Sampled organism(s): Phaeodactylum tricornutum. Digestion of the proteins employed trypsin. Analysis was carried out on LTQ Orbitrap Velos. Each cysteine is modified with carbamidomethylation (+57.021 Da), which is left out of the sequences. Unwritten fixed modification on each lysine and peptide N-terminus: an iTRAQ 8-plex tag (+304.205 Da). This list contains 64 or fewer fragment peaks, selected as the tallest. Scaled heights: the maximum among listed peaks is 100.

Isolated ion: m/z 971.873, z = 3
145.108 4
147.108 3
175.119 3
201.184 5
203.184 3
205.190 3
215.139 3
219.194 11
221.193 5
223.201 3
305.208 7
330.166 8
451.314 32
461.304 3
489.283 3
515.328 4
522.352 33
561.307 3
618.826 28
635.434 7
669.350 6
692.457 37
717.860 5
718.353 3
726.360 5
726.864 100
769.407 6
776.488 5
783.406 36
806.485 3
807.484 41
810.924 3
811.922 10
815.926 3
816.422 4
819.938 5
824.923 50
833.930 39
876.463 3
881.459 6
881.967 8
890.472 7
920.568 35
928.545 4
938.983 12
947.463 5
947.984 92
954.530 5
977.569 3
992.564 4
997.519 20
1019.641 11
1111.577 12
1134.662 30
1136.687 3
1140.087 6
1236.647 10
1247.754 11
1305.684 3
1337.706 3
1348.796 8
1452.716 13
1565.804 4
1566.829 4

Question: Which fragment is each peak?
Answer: 451.314 is y1 | 522.352 is y2 | 635.434 is y3 | 692.457 is y4 | 807.484 is y5 | 920.568 is y6 | 1019.641 is y7 | 1134.662 is y8 | 1247.754 is y9 | 1348.796 is y10 | 776.488 is b4 | 977.569 is b6 | 489.283 is b6^2 | 561.307 is b8^2 | 1236.647 is b9 | 618.826 is b9^2 | 1337.706 is b10 | 669.350 is b10^2 | 1452.716 is b11 | 726.864 is b11^2 | 1565.804 is b12 | 783.406 is b12^2 | 833.930 is b13^2 | 890.472 is b14^2 | 947.984 is b15^2 | 997.519 is b16^2 | 1111.577 is b18^2 | 1140.087 is b19^2 | 717.860 is b11-H2O^2 | 718.353 is b11-NH3^2 | 824.923 is b13-H2O^2 | 881.459 is b14-H2O^2 | 881.967 is b14-NH3^2 | 938.983 is b15-H2O^2 | 215.139 is internal TL | 330.166 is internal TDL

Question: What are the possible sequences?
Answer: RTTLSNSGDTDLTIDVLDGLAK
Match probability: 0.99
Lower-ranked matches: none close

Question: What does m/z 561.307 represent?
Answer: m/z 561.307 is b8^2: the first 8 residues (RTTLSNSG), charge 2+.